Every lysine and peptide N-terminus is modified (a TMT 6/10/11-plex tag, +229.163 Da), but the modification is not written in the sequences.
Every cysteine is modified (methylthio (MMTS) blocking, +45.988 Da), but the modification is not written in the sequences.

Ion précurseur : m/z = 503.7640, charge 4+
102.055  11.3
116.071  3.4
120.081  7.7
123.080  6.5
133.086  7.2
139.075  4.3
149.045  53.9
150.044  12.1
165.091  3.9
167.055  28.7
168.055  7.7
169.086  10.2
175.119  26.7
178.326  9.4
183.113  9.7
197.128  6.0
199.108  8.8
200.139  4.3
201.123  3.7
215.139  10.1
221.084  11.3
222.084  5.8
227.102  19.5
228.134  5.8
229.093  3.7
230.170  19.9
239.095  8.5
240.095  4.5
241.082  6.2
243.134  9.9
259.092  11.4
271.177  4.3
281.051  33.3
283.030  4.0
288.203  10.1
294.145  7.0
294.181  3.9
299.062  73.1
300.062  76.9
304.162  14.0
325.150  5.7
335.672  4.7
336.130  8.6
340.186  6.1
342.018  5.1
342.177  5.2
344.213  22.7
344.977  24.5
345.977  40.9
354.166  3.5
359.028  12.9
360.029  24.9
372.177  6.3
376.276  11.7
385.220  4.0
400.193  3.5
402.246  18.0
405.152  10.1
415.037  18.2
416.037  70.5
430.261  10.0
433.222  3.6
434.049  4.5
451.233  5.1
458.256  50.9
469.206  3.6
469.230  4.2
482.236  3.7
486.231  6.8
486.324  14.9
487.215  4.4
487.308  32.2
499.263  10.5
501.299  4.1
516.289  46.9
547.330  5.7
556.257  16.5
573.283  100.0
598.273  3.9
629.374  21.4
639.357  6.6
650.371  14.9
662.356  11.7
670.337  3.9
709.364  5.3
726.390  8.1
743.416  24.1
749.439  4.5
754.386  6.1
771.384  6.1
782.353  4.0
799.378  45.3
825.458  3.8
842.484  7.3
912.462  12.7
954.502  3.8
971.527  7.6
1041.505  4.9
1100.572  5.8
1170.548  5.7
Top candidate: NNDPELEEVNLNNIR (confidence 99%)
Elemental formula: C81[13C]4H139N24[15N]O31 | Error: +4.7 ppm | Matched intensity: 38%
Peak labels: {"175.12": "y_1", "288.20": "y_2", "402.25": "y_3", "516.29": "y_4", "629.37": "y_5", "743.42": "y_6", "842.48": "y_7", "971.53": "y_8", "1100.57": "y_9", "344.21": "b_1", "458.26": "b_2", "573.28": "b_3", "670.34": "b_4", "799.38": "b_5", "912.46": "b_6", "1041.51": "b_7", "1170.55": "b_8", "271.18": "y_2-NH3", "385.22": "y_3-NH3", "726.39": "y_6-NH3", "825.46": "y_7-NH3", "954.50": "y_8-NH3", "556.26": "b_3-NH3", "782.35": "b_5-NH3", "430.26": "a_2", "771.38": "a_5", "499.26": "parent-H2O 4+", "340.19": "internal-PEL", "342.18": "internal-NLN", "354.17": "internal-ELE-H2O", "372.18": "internal-ELE", "469.23": "internal-PELE", "598.27": "internal-PELEE", "102.06": "Imm-E", "230.17": "tag ion"}

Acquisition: The sample material stems from Mus musculus. Recorded for this sample: strain: C57BL/6J; material: quadriceps muscle; extract: TiO2 phosphopeptide enrichment (acetyl-lysine flow-through); sex: male; mixed groups: young, aged, aged + Corylin, pooled reference. Enzyme used for proteolysis: trypsin. Data were collected on Orbitrap Fusion Lumos.